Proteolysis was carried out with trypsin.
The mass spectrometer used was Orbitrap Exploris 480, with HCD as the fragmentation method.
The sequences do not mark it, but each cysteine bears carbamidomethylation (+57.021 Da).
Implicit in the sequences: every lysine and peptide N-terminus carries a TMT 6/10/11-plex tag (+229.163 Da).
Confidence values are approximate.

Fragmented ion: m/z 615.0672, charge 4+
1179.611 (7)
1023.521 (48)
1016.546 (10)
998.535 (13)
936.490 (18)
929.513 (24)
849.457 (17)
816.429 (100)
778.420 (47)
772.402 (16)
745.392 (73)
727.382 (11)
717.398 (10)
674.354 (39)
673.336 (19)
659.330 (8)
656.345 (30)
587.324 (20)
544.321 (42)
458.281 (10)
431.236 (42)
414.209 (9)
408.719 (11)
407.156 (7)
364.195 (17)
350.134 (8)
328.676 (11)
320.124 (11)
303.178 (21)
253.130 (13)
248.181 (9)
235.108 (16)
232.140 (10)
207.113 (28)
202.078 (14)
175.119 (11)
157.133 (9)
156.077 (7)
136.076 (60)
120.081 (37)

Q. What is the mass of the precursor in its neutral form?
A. 2456.240 Da, obtained as 4 × (m/z − 1.00728).

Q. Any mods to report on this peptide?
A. No.

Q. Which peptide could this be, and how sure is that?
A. DLESAALSFDGVSSAYAIQAGR
Confidence in the match: secure
Other possibilities: none in contention

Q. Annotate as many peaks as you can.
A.
175.119 y1
232.140 y2
303.178 y3
431.236 y4
544.321 y5
778.420 y7
849.457 y8
936.490 y9
1023.521 y10
1179.611 y12
458.281 b2
587.324 b3
674.354 b4
745.392 b5
816.429 b6
929.513 b7
1016.546 b8
414.209 y4-NH3
656.345 b4-H2O
727.382 b5-H2O
998.535 b8-H2O
717.398 a5
207.113 internal SF-CO
235.108 internal SF
320.124 internal FDG
350.134 internal SFD
407.156 internal SFDG
120.081 imm F
136.076 imm Y